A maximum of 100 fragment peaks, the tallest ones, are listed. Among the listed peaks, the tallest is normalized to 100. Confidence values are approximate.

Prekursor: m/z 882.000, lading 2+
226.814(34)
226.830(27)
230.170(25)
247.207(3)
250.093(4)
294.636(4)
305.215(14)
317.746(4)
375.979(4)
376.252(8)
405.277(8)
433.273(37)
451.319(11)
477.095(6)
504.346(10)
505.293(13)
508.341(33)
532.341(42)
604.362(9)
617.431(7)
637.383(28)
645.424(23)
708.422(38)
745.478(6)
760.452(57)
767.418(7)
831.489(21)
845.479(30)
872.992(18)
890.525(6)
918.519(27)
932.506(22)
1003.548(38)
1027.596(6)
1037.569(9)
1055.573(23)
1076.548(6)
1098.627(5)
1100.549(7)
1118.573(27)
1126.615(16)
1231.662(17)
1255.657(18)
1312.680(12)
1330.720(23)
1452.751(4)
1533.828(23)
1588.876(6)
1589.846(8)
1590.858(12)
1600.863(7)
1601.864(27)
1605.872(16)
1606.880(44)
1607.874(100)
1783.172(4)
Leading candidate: (+304.21)-QVIDASHAEGK(+304.21)
Probability: 99%
Modified residues: a TMTpro tag on the N-terminus and a TMTpro tag on K11
Theoretical neutral mass: 1761.9870 Da
Explained intensity: 59%
Peak labels:
305.215,whole tag
405.277,a1
433.273,b1
451.319,y1
504.346,a2
508.341,y2
532.341,b2
617.431,a3
637.383,y3
645.424,b3
708.422,y4
760.452,b4
831.489,b5
845.479,y5
872.992,parent-H2O²⁺
890.525,a6
918.519,b6
932.506,y6
1003.548,y7
1037.569,b7-H2O
1055.573,b7
1098.627,a8
1118.573,y8
1126.615,b8
1231.662,y9
1255.657,b9
1312.680,b10
1330.720,y10

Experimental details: The protease used was trypsin. For these measurements the instrument was Orbitrap Fusion Lumos.